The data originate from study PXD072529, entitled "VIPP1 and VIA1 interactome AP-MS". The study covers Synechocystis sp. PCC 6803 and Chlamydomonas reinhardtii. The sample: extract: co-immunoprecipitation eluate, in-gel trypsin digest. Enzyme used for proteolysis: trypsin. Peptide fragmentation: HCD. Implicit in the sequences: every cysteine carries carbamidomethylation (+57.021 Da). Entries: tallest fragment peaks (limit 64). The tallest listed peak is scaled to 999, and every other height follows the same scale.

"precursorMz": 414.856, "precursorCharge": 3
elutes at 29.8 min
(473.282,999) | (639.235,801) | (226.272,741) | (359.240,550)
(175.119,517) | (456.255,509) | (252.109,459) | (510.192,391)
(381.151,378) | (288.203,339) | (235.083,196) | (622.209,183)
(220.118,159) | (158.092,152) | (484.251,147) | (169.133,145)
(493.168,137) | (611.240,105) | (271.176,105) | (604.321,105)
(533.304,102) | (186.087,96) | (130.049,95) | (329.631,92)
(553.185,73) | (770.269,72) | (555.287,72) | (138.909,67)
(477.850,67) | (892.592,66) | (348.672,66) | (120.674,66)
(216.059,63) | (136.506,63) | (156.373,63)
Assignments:
ion	m/z
y1	175.119
y2	288.203
y3	359.240
y4	473.282
y5	604.321
b2	252.109
b3	381.151
b4	510.192
b5	639.235
b6	770.269
y1-17	158.092
y2-17	271.176
y4-17	456.255
b2-17	235.083
b4-17	493.168
b5-17	622.209
a5	611.240
internal-NA	186.087
Likeliest peptide: NHEEEMNALR
Match probability: 99%
Formula: C49H79N17O19S; Calculated monoisotopic mass: 1241.5459 Da